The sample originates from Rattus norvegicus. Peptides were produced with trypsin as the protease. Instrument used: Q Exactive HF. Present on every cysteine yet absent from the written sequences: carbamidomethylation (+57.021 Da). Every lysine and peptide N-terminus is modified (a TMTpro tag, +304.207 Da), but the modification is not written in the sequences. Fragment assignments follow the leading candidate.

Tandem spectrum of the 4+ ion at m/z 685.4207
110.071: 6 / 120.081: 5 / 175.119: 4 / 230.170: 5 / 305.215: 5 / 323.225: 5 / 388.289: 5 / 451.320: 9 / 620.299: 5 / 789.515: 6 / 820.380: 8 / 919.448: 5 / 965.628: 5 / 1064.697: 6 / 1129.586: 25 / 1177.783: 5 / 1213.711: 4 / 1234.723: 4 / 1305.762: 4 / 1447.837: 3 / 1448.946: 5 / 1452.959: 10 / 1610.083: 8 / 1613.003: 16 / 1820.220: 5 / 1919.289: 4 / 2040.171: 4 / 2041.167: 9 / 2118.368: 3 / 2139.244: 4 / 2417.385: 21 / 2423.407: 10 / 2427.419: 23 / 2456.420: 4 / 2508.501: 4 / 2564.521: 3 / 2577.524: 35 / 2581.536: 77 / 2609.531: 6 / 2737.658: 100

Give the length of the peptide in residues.
Length: 17 residues.

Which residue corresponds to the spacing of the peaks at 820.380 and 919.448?
A residue mass of 99.068, that of valine (V), matches the observed gap of 99.068.

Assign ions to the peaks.
175.119  y1
620.299  y6
820.380  y8
919.448  y9
1129.586  y11
965.628  b3
1064.697  b4
1177.783  b5
1610.083  b6
1820.220  b8
1919.289  b9
305.215  whole tag

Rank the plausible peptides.
KVEVIKPLVAEAETSGR (0.99)

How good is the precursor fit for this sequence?
Since the calculated m/z is 685.4204, the error works out to +0.5 ppm.

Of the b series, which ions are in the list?
b3, b4, b5, b6, b8 and b9.